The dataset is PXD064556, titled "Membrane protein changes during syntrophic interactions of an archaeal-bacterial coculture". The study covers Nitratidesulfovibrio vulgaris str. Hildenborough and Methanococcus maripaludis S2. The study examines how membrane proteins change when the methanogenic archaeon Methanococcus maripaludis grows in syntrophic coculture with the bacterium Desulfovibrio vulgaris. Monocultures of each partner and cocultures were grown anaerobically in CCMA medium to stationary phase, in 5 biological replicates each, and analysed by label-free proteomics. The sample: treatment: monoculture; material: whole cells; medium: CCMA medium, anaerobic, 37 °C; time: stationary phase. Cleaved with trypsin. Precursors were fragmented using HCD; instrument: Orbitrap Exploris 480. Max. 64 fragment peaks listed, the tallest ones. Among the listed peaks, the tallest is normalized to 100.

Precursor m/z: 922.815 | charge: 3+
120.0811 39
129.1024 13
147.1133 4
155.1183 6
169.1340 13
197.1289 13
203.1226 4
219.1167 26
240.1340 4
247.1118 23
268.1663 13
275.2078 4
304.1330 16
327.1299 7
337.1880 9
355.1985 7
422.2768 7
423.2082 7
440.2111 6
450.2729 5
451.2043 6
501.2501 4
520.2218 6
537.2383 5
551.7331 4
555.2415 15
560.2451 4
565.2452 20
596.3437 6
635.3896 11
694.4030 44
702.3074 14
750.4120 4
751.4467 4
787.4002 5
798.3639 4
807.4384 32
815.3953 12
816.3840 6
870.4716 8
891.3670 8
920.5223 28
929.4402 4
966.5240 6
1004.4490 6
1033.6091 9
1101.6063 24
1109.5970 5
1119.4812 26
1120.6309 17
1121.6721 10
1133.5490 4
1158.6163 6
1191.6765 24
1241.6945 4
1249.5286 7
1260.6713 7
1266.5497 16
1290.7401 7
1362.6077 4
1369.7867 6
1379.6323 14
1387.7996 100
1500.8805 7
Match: M(ox)VGFNPDNIDFIPVASLLGDNVFKK, 99%
Explained intensity: 85%
Bond coverage: 20 of 24
Species: Methanococcus maripaludis
Measured neutral mass: 2765.423 Da
Order not fixed by the main ion series: M1-V2, P6-N8, N21-V22
Assignments: 147.1133 = y1; 275.2078 = y2; 422.2768 = y3; 635.3896 = y5; 750.4120 = y6; 807.4384 = y7; 920.5223 = y8; 1033.6091 = y9; 1120.6309 = y10; 1191.6765 = y11; 596.3437 = y11++; 1290.7401 = y12; 1387.7996 = y13; 694.4030 = y13++; 1500.8805 = y14; 1101.6063 = y20++; 1158.6163 = y21++; 1260.6713 = y23++; 247.1118 = b2; 304.1330 = b3; 451.2043 = b4; 565.2452 = b5; 891.3670 = b8; 1004.4490 = b9; 1119.4812 = b10; 1266.5497 = b11; 1379.6323 = b12; 129.1024 = y1-H2O; 1369.7867 = y13-H2O; 240.1340 = b3-CH4SO; 501.2501 = b5-CH4SO; 1249.5286 = b11-NH3; 1362.6077 = b12-NH3; 219.1167 = a2; 423.2082 = a4; 169.1340 = int(PV-CO); 197.1289 = int(PV); 268.1663 = int(PVA); 327.1299 = int(NPD); 355.1985 = int(PVAS); 555.2415 = int(PDNID); 702.3074 = int(PDNIDF); 120.0811 = immonium F